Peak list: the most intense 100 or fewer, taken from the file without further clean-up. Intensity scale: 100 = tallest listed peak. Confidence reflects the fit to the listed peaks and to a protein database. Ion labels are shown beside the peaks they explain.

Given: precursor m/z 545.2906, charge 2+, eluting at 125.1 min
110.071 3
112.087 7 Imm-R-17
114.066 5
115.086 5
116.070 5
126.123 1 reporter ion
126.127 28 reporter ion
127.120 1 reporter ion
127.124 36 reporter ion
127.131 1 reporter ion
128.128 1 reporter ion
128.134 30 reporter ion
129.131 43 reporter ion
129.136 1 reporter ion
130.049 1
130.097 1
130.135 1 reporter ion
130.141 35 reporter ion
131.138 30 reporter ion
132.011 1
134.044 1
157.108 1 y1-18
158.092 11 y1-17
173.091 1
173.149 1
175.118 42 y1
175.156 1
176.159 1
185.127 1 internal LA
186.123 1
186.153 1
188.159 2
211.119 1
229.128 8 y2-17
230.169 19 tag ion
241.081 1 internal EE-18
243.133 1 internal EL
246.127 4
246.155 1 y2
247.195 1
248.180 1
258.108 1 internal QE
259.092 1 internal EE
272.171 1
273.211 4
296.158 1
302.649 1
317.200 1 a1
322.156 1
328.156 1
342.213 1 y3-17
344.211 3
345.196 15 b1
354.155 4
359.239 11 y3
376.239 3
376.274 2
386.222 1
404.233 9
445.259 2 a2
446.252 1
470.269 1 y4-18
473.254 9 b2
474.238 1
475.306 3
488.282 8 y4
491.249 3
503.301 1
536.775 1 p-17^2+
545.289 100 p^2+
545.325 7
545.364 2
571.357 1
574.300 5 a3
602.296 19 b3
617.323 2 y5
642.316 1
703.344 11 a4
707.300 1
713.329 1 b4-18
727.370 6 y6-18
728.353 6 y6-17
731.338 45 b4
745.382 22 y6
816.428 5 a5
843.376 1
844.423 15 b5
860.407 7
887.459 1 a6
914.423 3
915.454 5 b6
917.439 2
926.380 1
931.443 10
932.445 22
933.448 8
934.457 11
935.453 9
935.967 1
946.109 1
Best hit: (tmt)-DQEELAR (high)
Elemental formula: C42[13C]4H77N12[15N]O17 | Calculated monoisotopic mass: 1088.5665 Da | Mass error: +0.1 ppm | Share of listed intensity explained: 78% | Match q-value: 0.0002 | Measured neutral mass: 1088.567 Da

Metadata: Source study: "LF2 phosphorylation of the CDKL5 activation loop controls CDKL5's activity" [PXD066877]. The origin of the sample is Chlamydomonas reinhardtii. Recorded for this sample: method: TMT 6-plex, Q Exactive Plus. The proteins underwent trypsin digestion. The fragments were produced by HCD.